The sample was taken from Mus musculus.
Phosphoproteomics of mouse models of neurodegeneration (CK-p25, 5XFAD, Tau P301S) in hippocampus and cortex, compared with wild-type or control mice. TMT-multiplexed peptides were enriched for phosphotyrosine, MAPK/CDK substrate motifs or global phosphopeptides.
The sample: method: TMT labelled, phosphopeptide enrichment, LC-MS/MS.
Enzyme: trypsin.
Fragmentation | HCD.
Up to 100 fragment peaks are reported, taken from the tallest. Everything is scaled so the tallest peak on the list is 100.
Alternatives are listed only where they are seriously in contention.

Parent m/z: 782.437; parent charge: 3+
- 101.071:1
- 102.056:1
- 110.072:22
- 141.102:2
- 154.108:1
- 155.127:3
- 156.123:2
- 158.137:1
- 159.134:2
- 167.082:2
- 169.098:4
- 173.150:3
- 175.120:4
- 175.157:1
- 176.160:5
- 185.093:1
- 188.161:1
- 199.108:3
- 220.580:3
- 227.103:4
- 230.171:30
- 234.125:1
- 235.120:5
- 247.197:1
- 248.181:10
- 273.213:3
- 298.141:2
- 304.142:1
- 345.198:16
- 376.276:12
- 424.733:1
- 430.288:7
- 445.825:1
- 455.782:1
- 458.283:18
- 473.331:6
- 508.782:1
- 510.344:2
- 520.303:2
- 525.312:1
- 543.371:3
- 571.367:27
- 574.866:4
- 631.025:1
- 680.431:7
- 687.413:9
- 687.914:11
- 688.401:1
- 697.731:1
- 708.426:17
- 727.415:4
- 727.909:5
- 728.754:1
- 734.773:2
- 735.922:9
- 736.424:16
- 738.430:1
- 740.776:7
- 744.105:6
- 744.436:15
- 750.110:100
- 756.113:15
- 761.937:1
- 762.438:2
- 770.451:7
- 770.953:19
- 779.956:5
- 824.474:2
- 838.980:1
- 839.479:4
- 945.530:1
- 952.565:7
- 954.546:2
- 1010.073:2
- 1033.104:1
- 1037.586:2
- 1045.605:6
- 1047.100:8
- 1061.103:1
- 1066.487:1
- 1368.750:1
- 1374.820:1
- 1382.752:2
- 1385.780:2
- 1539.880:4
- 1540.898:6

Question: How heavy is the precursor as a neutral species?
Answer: 2344.289 Da, i.e. (m/z − 1.00728) × 3.

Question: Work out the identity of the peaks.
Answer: 376.276: y(1) +K[+229.1629], 687.413: y(7)(2+), 345.198: b(1) +[+229.1629]-D, 458.283: b(2) +L, 571.367: b(3) +L, 708.426: b(4) +H, 1539.880: y(9)-H3PO4, 770.451: y(9)-H3PO4(2+), 838.980: y(10)-H3PO4(2+), 430.288: a(2), 543.371: a(3), 680.431: a(4), 102.056: imm E, 110.072: imm H, 230.171: whole tag, 687.914: y(7)(2+) M+1

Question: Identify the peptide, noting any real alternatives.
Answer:
#1 [+229.1629]-DLLHPS[+79.9663]PEEEK[+229.1629]RK[+229.1629] (very strong)

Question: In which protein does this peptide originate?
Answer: Small ribosomal subunit protein eS27 (Rps27, Q6ZWU9), residues 6 to 18.

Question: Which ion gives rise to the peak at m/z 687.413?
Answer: The peak at m/z 687.413 comes from y(7)(2+), that is, the last 7 residues (PEEEKRK), charge 2+.